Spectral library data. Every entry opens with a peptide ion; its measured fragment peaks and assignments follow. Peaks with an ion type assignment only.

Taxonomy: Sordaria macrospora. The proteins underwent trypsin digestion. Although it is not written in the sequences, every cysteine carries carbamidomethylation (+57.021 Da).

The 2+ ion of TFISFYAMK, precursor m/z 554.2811
84.0813	3% Imm-K-NH3
86.0968	23% Imm-L/I
104.0528	1% Imm-M
120.0811	16% Imm-F
129.1025	6% y1-H2O
130.0866	2% y1-NH3
136.0759	5% Imm-Y
147.1127	5% y1
173.1288	1% int IS-CO
201.1233	2% int IS
207.1124	1% int SF-CO
221.1284	100% a2
235.1074	5% int SF
249.1234	28% b2
260.1430	1% y2-H2O
278.1526	8% y2
283.1431	1% int FY-CO
311.1395	2% int FY
330.1820	3% int FIS-H2O
348.1906	2% int FIS
349.1904	11% y3
382.1740	3% int FYA
398.1703	8% int SFY
469.2084	11% int SFYA
512.2535	7% y4
659.3218	6% y5
746.3535	29% y6
859.4372	35% y7
1006.4974	1% y8
Estimated confidence: 99%

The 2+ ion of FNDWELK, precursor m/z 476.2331
84.0815	5% Imm-K-NH3
86.0972	16% Imm-L/I
120.0812	100% Imm-F
129.1026	9% y1-H2O
130.0865	7% y1-NH3
147.1127	12% y1
159.0916	5% Imm-W
230.0774	2% int ND
234.1240	1% a2
242.1858	1% y2-H2O
245.0923	7% b2-NH3
260.1975	13% y2
262.1196	5% b2
274.1192	2% int DW-CO
302.1141	4% int DW
316.1299	4% int WE
360.1187	1% b3-NH3
371.2273	6% y3-H2O
377.1465	2% b3
389.2390	4% y3
416.1588	3% int NDW
431.1555	6% int DWE
545.1984	4% int NDWE
575.3197	8% y4
690.3452	11% y5
787.3629	8% y6-NH3
804.3889	12% y6
Estimated confidence: 99%